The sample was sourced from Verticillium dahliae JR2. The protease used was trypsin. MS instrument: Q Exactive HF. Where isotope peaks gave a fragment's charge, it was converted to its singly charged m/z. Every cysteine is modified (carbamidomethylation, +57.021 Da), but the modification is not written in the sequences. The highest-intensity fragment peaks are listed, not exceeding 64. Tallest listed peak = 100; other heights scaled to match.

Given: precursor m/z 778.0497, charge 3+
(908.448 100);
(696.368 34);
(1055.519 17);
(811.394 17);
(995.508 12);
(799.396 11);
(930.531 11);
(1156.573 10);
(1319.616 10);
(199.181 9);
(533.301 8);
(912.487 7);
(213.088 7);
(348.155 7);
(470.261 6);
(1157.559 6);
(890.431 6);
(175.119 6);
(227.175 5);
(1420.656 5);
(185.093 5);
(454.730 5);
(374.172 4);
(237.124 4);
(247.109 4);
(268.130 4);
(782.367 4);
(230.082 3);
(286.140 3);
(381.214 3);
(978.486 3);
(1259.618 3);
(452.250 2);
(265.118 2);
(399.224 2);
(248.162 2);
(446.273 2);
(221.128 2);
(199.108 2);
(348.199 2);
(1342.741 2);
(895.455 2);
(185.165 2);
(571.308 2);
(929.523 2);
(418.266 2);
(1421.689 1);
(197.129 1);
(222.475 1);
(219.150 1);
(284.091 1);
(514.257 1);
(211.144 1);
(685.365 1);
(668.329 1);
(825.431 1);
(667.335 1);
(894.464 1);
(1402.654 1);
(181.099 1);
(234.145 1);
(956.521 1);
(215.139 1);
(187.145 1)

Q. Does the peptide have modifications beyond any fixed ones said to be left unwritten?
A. No, none.

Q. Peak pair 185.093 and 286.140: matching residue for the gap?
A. Subtraction gives 101.047, which matches the residue mass of threonine (T) (101.048).

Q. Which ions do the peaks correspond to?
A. 908.448 y8; 696.368 y6; 1055.519 y9; 811.394 y7; 995.508 b10-H2O; 799.396 b8; 1156.573 y10; 1319.616 y11; 533.301 y5; 912.487 b9; 213.088 int. PD; 470.261 b5; 890.431 y8-H2O; 175.119 y1; 1420.656 y12; 185.093 b2; 454.730 y8²⁺; 237.124 int. TY-CO; 247.109 int. TY-H2O; 268.130 b3-H2O; 782.367 b8-NH3; 286.140 b3; 381.214 b4-H2O; 1259.618 b12-H2O; 452.250 b5-H2O; 265.118 int. TY; 399.224 b4; 446.273 y4; 199.108 int. PT; 895.455 b9-NH3; 571.308 b6; 197.129 int. TL-H2O; 668.329 b7-NH3; 667.335 b7-H2O; 894.464 b9-H2O; 1402.654 y12-H2O; 181.099 int. PT-H2O; 215.139 int. TL; 187.145 int. TL-CO

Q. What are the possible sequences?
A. SPTLATNNLTYTFPDYSTGIR, 0.99

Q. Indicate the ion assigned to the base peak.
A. The peak at m/z 908.448 belongs to y8, i.e. the last 8 residues (PDYSTGIR), charge 1+.

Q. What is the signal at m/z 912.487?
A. The peak at m/z 912.487 is the ion b9, which here means the first 9 residues (SPTLATNNL), charge 1+.